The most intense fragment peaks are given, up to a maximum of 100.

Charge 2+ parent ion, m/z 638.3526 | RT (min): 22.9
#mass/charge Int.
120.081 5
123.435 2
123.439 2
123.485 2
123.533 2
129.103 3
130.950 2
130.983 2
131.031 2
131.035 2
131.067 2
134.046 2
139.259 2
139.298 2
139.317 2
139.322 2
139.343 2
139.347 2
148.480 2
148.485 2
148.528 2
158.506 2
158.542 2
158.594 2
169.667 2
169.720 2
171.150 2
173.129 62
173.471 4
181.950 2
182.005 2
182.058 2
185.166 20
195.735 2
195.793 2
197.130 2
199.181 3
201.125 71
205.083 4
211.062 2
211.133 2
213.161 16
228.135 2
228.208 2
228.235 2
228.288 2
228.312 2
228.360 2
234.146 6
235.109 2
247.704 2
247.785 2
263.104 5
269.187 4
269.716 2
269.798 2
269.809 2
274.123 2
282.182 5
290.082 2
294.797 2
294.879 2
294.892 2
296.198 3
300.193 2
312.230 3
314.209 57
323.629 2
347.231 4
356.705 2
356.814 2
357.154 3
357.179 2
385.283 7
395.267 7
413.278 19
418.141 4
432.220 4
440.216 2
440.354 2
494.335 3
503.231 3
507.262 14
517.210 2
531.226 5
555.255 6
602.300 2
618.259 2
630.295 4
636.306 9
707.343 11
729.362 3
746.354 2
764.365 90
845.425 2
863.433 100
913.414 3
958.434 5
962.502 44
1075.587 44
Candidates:
* TVLVVGAEC(cam)LSK: 0.99
Elemental formula: C55H98N14O18S
Share of listed intensity explained: 78%
Bond coverage: 9 of 11
Taxon: Kuenenia stuttgartiensis
Order not shown by the fragments: T1-V2, S11-K12
Matched peaks: y8 at 863.433, y7 at 764.365, b2 at 201.125, a2 at 173.129, b3 at 314.209, y10 at 1075.587, y9 at 962.502, int. VL-CO at 185.166, b4 at 413.278, int. VL at 213.161, y4 at 507.262, y6 at 707.343, y5 at 636.306, a4 at 385.283, b4-H2O at 395.267, y2 at 234.146, y8^2 at 432.220, y3 at 347.231, int. GAEC(cam) at 418.141, int. VLV at 312.230, b5-H2O at 494.335, y1-H2O at 129.103, b3-H2O at 296.198, int. EC(cam) at 290.082, y7-H2O at 746.354, y8-H2O at 845.425, int. C(cam)L at 274.123, int. VGAE at 357.179, int. VGA at 228.135

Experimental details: The sample is from Candidatus Kuenenia stuttgartensis. Peptides were generated by digestion with trypsin. Instrument: Orbitrap Fusion (fragmentation by HCD).